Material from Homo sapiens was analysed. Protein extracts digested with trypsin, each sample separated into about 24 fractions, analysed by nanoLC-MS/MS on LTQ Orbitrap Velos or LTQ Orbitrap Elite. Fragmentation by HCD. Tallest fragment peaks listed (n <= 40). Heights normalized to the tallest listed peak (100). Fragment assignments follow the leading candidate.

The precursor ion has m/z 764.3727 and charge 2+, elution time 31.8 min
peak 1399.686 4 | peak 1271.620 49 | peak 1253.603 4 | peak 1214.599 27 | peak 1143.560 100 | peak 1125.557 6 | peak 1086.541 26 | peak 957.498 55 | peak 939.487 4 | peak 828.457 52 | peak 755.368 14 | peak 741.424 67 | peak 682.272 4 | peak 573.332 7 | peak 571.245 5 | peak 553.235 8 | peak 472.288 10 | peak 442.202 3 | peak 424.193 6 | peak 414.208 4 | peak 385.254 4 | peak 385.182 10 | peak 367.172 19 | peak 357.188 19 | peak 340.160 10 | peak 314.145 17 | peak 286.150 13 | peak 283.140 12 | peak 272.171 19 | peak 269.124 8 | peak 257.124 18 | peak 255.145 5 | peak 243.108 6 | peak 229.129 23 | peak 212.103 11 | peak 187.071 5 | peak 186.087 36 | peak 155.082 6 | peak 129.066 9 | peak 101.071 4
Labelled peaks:
- y2, 272.171
- y3, 385.254
- y4, 472.288
- y5, 573.332
- y7, 741.424
- y8, 828.457
- y9, 957.498
- y10, 1086.541
- y11, 1143.560
- y12, 1214.599
- y13, 1271.620
- y15, 1399.686
- b2, 129.066
- b3, 186.087
- b4, 257.124
- b5, 314.145
- b6, 385.182
- b7, 442.202
- b8, 571.245
- y2-NH3, 255.145
- y9-H2O, 939.487
- y11-H2O, 1125.557
- y13-H2O, 1253.603
- b6-H2O, 367.172
- b7-H2O, 424.193
- b8-H2O, 553.235
- b9-H2O, 682.272
- a2, 101.071
- a4, 229.129
- a5, 286.150
- a6, 357.188
- a7, 414.208
- p-H2O^2, 755.368
- int GE, 187.071
Peptide matches:
- GAGAGAGEESPATSLPR, 99%
Modifications: none; Chemical formula: C62H102N20O25; Theoretical neutral mass: 1526.7325 Da; Backbone bonds with an ion: 13 of 16; From protein: Membrane-associated progesterone receptor component 2 (PGRMC2, O15173); Location: 81-97; Species: Homo sapiens; Precursor neutral mass: 1526.731 Da